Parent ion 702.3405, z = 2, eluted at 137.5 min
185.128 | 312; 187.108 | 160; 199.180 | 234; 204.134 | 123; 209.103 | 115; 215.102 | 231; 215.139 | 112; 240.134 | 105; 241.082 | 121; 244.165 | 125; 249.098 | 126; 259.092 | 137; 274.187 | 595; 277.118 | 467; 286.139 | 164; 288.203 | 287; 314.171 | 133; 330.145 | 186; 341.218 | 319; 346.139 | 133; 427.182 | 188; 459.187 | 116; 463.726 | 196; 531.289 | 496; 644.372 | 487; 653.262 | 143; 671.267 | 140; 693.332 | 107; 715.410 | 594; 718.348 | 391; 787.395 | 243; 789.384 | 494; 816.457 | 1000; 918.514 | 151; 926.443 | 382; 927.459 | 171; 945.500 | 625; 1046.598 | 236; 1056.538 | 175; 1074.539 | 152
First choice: (-17.03)-QAFEETALNELR
Probability correct: 99%
PTMs: cyclisation to pyroglutamate on the N-terminus
Elemental formula: C61H94N16O22
Calculated mass: 1402.6729 Da
Mass error: -4.6 ppm
Intensity explained: 51%
Bonds covered: 7 of 11
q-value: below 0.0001
Observed mass: 1402.666 Da
Order taken from the database: Q1-F3, N9-E10, L11-R12
Identified fragments:
185.128	AL internal
241.082	EE-H2O internal
259.092	EE internal
277.118	FE internal
288.203	y2+
330.145	b3+
459.187	b4+
531.289	y4+
644.372	y5+
671.267	b6-H2O+
693.332	p-H2O++
715.410	y6+
816.457	y7+
945.500	y8+
1056.538	y9-H2O+
1074.539	y9+

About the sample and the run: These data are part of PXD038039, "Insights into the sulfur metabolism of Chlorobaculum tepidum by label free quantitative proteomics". The specimen is from Chlorobaculum tepidum TLS. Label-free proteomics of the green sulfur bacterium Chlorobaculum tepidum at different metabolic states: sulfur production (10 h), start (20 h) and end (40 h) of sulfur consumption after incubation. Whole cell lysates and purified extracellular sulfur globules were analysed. Sample conditions: material: whole cell lysate; time: 40 hours post incubation. The digest was prepared with trypsin. Fragmentation used: HCD.